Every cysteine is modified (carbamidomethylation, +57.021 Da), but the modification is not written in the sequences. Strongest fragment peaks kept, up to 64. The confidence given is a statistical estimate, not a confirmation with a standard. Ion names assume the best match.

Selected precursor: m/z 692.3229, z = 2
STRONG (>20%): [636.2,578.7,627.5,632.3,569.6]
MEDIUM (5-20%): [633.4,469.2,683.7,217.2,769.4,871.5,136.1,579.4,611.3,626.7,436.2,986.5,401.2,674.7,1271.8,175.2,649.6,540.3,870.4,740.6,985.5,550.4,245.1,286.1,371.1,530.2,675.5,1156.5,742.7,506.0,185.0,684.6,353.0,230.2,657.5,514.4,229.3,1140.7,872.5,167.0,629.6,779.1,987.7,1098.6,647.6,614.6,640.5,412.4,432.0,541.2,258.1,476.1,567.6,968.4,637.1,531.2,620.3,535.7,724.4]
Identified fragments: 175.2 -> y1+, 469.2 -> y3+, 632.3 -> y4+, 769.4 -> y5+, 870.4 -> y6+, 436.2 -> y6++, 985.5 -> y7+, 1098.6 -> y8+, 578.7 -> y9++, 636.2 -> y10++, 229.3 -> b2+, 286.1 -> b3+, 514.4 -> b5+, 968.4 -> y7-NH3+, 258.1 -> a3+, 371.1 -> a4+, 724.4 -> a7+, 683.7 -> precursor-H2O++, 136.1 -> immonium Y
Interpretation: IN[Deamidated]GLDTHYMYR (95%)
Elemental formula: C61H90N16O19S | Monoisotopic mass: 1382.6289 Da | Error: +1.7 ppm | Intensity explained: 46% | Cleavages seen: 9 of 10 | Source protein: CoA ester lyase (mclA, P71503) | Protein positions: 77-87 | Precursor neutral mass: 1382.631 Da | Order not fixed by the main ion series: M9-Y10

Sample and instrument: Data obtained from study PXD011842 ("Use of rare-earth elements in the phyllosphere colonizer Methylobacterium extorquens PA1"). The sample was obtained from Methylorubrum extorquens PA1. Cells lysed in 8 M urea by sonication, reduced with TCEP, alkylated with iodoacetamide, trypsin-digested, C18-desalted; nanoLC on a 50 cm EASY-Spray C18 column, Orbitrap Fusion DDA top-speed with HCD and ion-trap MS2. Recorded for this sample: strain: PA1; material: bacterial cells. The enzyme used for digestion was trypsin. Precursors were fragmented using HCD; instrument: Orbitrap Fusion. Fragment m/z values are accurate only to about 0.5.